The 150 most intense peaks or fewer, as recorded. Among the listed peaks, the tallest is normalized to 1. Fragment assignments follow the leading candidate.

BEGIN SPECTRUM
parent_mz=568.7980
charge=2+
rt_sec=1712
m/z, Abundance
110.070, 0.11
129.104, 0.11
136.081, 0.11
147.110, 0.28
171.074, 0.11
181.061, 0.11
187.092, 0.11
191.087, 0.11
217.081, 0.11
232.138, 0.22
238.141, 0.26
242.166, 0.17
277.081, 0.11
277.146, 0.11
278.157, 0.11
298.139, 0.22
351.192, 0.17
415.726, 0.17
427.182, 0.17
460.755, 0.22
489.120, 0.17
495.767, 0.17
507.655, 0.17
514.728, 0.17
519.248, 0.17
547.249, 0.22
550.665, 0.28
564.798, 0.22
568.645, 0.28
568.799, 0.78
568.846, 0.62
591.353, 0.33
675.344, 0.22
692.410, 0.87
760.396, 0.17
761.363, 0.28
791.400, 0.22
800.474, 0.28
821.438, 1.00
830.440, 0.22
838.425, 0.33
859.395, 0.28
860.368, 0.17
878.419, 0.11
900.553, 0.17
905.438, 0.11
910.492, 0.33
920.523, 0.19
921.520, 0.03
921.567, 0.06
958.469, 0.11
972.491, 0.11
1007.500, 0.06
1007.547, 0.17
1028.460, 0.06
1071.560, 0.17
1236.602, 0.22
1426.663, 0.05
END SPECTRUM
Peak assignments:
147.110,y1
591.353,y5
692.410,y6
821.438,y7
920.523,y8
460.755,y8^2+
1007.547,y9
217.081,b2
495.767,y9-NH3^2+
298.139,b3-H2O
427.182,b4-H2O
859.395,b8-H2O
568.799,precursor^2+
921.520,y8 iso1
Possible peptides:
1. ESVETSMLIK	0.99
PTMs: none
Chemical formula: C48H85N11O18S
Matched intensity: 38%
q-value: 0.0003
Stretches of unproven order: S6-I9

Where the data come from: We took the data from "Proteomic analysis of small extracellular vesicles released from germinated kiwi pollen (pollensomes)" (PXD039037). Sample species: Actinidia chinensis. Sample details: material: extracellular vesicles from pollen; treatment: germinated pollen; medium: germination medium (10% sucrose, boric acid, calcium nitrate). The digesting enzyme was trypsin. Instrument used: TripleTOF 6600.